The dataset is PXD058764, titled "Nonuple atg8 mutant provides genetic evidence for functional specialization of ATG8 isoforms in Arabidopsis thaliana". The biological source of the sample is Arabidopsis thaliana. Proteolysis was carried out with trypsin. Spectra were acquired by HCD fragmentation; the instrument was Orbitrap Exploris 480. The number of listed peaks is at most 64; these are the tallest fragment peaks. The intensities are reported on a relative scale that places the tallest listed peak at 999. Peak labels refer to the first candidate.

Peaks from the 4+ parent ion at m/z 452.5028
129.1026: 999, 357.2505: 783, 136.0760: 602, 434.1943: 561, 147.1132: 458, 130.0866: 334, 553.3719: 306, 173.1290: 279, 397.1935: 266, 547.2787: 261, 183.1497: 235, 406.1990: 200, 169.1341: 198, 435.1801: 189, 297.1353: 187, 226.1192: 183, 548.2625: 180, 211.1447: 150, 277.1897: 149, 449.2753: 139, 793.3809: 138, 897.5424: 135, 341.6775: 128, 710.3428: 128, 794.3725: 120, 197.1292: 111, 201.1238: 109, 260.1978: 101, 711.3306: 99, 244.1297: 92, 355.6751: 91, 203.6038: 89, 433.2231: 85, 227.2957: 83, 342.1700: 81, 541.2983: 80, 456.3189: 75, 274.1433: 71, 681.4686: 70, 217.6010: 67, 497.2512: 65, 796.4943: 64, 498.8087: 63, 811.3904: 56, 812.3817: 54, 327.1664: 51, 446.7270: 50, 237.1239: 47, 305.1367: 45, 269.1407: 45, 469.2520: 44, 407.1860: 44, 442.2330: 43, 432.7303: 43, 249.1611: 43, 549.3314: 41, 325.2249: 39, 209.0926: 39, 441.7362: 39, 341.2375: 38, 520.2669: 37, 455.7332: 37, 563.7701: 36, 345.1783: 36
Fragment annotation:
ion	m/z
y1	147.1132
y2	260.1978
y3	357.2505
y4	456.3189
y5	553.3719
y5++	277.1897
y6	681.4686
y6++	341.2375
y7	796.4943
y8	897.5424
y8++	449.2753
y9++	498.8087
b6	811.3904
b6++	406.1990
b7++	455.7332
b9++	563.7701
y1-H2O	129.1026
y1-NH3	130.0866
b2-H2O	297.1353
b3-H2O	434.1943
b3-NH3	435.1801
b3-H2O++	217.6010
b4-H2O	547.2787
b4-NH3	548.2625
b4-H2O++	274.1433
b5-H2O	710.3428
b5-NH3	711.3306
b5-H2O++	355.6751
b6-H2O	793.3809
b6-H2O++	397.1935
b7-H2O++	446.7270
b8-H2O++	497.2512
internal-PV-CO	169.1341
internal-VT-CO	173.1290
internal-PI-CO	183.1497
internal-PV	197.1292
internal-VT	201.1238
internal-PI	211.1447
internal-DK	244.1297
internal-KPV	325.2249
internal-TDK-H2O	327.1664
internal-TDK	345.1783
internal-TDKP	442.2330
immonium Y	136.0760
Leading candidate: QWHLYT(-h2o)VTDKPVPIK, 65%